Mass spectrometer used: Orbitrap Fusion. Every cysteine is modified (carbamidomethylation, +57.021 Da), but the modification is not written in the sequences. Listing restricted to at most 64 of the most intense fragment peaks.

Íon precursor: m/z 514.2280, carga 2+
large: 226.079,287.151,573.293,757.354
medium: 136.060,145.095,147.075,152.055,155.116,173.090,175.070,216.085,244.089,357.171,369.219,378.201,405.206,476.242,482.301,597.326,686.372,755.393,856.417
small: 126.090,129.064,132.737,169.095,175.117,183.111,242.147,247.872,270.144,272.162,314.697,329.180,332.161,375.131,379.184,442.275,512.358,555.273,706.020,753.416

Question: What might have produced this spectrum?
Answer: SSS[Phospho]LPAYGR[Label:13C(6)15N(4)] - 0.98

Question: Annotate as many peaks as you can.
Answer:
y(2): 242.147
y(3): 405.206
y(4): 476.242
y(5): 573.293
y(5)^2: 287.151
y(6): 686.372
b(2): 175.070
y(7)-H3PO4: 755.393
y(7)-H3PO4^2: 378.201
b(3)-H3PO4: 244.089
b(4)-H3PO4: 357.171
a(2): 147.075
internal PA: 169.095
internal PAY: 332.161

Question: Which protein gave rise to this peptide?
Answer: Dematin (DMTN, Q08495), residues 287 to 295.

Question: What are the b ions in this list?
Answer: b2.